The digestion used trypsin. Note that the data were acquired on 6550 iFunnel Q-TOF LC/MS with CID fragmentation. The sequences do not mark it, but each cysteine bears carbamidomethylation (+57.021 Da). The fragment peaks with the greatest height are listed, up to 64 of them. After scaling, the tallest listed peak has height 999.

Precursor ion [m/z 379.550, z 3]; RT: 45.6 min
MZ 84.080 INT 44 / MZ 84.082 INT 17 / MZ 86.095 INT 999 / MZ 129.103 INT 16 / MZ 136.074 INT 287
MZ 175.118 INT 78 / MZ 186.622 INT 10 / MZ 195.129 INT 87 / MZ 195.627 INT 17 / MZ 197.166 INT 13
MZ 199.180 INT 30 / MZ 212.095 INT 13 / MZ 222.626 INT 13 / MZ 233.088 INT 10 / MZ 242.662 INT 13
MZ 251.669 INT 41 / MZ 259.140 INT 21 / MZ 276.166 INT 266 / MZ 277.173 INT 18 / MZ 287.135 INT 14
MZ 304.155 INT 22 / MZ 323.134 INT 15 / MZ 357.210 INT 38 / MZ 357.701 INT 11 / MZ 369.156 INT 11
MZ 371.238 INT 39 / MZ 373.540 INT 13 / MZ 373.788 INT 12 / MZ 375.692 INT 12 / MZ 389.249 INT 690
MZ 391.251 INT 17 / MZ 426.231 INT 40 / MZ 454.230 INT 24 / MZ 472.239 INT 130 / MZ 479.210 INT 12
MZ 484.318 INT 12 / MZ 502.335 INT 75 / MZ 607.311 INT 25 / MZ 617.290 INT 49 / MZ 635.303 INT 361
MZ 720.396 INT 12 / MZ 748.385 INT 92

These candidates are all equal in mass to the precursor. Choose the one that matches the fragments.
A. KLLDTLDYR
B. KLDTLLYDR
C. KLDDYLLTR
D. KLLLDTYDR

C, i.e. KLDDYLLTR. Matched b and y ions stand at 1 for A, 2 for B, 10 for C and 1 for D.

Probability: 99%
Assigned peaks: 84.080 (Imm-K-NH3); 86.095 (Imm-L/I); 136.074 (Imm-Y); 175.118 (y1); 195.129 (y3++); 242.662 (y4-H2O++); 251.669 (y4++); 259.140 (y2-NH3); 276.166 (y2); 357.210 (b3); 371.238 (y3-H2O); 373.540 (p-H2O+++); 389.249 (y3); 454.230 (b4-H2O); 472.239 (b4); 484.318 (y4-H2O); 502.335 (y4); 607.311 (a5); 617.290 (b5-H2O); 635.303 (b5); 720.396 (a6); 748.385 (b6)